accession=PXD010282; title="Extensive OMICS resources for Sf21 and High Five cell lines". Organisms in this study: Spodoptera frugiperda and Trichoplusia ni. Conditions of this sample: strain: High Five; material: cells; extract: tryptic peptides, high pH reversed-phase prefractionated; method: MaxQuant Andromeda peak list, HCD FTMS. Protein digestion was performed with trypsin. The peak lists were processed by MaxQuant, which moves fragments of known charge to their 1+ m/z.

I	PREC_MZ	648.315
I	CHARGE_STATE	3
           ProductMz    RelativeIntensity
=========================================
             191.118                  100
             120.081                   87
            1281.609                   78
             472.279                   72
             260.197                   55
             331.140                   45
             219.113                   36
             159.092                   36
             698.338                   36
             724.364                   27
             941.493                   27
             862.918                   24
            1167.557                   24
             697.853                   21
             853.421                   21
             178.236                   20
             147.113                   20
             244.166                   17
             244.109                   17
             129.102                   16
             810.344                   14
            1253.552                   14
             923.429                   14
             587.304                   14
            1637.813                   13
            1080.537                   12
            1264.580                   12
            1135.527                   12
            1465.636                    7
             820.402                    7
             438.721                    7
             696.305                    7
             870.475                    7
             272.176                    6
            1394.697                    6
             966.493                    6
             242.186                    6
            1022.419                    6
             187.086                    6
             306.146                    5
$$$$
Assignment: AFSGWINSNLEHDPDLK (prob. 0.99)
Modifications: none
Chemical formula: C87H127N23O28
Theoretical neutral mass: 1941.9221 Da
Backbone bonds with an ion: 12 of 16
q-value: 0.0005
Peptide ends: one end was not made by the enzyme
Order not shown by the fragments: A1-F2, G4-W5, L10-E11, P14-D15
Identified fragments: 191.118: a2+, 120.081: imm F, 1281.609: y11+, 472.279: y4+, 260.197: y2+, 331.140: internal-SGW, 219.113: b2+, 159.092: imm W, 724.364: y6+, 862.918: y15++, 1167.557: y10+, 697.853: y12++, 147.113: y1+, 244.109: internal-GW, 129.102: y1-H2O+, 587.304: y5+, 1637.813: y14+, 1080.537: y9+, 1264.580: y11-NH3+, 1394.697: y12+, 966.493: y8+, 242.186: y2-H2O+, 306.146: b3+